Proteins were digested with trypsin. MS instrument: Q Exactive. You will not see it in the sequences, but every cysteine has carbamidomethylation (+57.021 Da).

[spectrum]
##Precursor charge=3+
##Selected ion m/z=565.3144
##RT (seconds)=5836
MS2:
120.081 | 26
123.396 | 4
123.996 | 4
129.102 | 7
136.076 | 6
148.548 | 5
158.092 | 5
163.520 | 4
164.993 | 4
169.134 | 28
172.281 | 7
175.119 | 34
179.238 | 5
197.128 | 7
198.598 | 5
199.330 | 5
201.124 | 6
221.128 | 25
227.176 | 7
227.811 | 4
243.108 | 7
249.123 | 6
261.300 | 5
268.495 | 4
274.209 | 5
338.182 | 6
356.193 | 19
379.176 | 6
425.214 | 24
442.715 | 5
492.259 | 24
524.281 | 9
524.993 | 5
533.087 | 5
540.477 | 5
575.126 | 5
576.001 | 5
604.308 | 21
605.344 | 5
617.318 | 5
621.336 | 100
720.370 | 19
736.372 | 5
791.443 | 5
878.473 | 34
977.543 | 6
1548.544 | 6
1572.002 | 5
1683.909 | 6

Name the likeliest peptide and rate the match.
TFLNQLVSGLPVSYR
Conf.: very high

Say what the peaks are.
- 120.081: imm. F
- 136.076: imm. Y
- 158.092: y1-17
- 169.134: internal PV-28
- 175.119: y1
- 197.128: internal PV
- 221.128: a2
- 243.108: internal NQ
- 249.123: b2
- 338.182: y2
- 356.193: internal LNQ
- 425.214: y3
- 524.281: y4
- 604.308: b5
- 621.336: y5
- 791.443: y7
- 878.473: y8
- 977.543: y9

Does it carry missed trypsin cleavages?
Count: 0.

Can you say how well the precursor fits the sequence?
The mass error is +0.9 ppm, as the calculated m/z is 565.3139.